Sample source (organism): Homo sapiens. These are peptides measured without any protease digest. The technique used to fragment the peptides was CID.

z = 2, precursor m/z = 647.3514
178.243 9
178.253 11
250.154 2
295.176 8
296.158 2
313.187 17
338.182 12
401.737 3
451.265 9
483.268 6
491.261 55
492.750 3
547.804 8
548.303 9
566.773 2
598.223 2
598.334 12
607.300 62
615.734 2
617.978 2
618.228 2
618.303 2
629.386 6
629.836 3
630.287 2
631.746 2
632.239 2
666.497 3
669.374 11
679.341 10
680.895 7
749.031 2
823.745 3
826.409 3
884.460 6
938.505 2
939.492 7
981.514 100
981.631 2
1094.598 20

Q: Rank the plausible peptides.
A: QALPSQAFIYR, very strong

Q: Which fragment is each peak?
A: 295.18 b3-H2O+ | 296.16 b3-NH3+ | 313.19 b3+ | 338.18 y2+ | 451.27 y3+ | 491.26 y8++ | 547.80 y9++ | 548.30 y9++ M+1 | 598.33 y4+ | 669.37 y5+ | 679.34 b7-NH3+ | 826.41 b8-NH3+ | 884.46 y7+ | 938.51 b9-H2O+ | 939.49 b9-NH3+ | 981.51 y8+ | 1094.60 y9+

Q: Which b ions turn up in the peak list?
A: b3.

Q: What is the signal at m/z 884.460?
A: m/z 884.460 is y7+: the last 7 residues (SQAFIYR), charge 1+.